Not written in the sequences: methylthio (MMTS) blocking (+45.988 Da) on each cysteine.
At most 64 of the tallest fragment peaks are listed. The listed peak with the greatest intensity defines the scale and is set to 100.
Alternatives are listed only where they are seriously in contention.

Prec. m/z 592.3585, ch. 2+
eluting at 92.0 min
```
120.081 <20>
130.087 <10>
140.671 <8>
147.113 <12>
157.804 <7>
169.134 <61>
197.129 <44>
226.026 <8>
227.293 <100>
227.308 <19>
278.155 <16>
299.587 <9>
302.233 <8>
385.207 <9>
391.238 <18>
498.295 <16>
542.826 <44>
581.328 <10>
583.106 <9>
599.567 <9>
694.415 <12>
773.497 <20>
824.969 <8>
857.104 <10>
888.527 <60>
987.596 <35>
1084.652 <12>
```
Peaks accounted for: y(1)-NH3 (130.087) | y(1) (147.113) | a(2) (169.134) | b(2) (197.129) | y(2) (278.155) | internal DGVI (385.207) | y(3) (391.238) | y(10) 2+ (542.826) | internal PVDGVI (581.328) | y(7) (773.497) | y(8) (888.527) | y(9) (987.596) | y(10) (1084.652)
Top hit: VPVDGVILLMK, probability 0.99
Molecular formula: C55H98N12O14S
Precursor mass error: -1.8 ppm
Share of listed intensity explained: 59%
Protein: ATP-dependent RNA helicase DEAH13 (FAS4, Q9C813)

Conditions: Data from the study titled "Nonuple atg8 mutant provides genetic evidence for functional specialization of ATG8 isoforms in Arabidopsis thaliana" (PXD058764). The biological source of the sample is Arabidopsis thaliana. The sample: strain: Col-0; material: seedlings, 7-day-old; extract: streptavidin pull-down of biotinylated proteins, on-bead trypsin digest. Protease for the digest: trypsin. Instrument and fragmentation method: Orbitrap Exploris 480, HCD.